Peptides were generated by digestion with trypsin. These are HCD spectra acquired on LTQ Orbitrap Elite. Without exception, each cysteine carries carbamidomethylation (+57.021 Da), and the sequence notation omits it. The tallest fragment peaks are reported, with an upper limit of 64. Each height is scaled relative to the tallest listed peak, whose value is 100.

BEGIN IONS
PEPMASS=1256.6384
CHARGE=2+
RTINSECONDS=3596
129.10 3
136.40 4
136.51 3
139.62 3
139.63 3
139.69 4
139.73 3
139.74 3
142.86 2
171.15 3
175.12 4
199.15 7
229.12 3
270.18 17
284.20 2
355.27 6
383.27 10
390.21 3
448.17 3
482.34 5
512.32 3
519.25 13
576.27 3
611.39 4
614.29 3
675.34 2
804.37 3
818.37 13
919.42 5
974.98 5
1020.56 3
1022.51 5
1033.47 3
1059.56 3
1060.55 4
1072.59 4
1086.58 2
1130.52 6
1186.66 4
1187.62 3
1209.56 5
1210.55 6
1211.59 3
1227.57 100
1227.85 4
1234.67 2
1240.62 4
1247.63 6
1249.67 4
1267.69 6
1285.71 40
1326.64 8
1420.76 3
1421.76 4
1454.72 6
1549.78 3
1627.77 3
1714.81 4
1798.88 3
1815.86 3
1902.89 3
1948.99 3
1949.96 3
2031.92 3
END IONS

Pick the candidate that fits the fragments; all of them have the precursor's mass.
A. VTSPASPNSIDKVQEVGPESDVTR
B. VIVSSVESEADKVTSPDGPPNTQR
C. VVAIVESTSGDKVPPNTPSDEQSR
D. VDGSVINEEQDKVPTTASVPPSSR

VVAIVESTSGDKVPPNTPSDEQSR (C).

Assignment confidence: firm, 99%
Peak labels: a2 (171.15), y1 (175.12), b2 (199.15), int(VE) (229.12), b3 (270.18), int(VAI) (284.20), a4 (355.27), b4 (383.27), y3 (390.21), b5 (482.34), y4 (519.25), b6 (611.39), y7 (818.37), y8 (919.42), y9 (1033.47), y10 (1130.52), b12 (1186.66), y11-H2O (1209.56), y11-NH3 (1210.55), y11 (1227.57), precursor-H2O++ (1247.63), b13-H2O (1267.69), b13 (1285.71), y12 (1326.64), y13 (1454.72)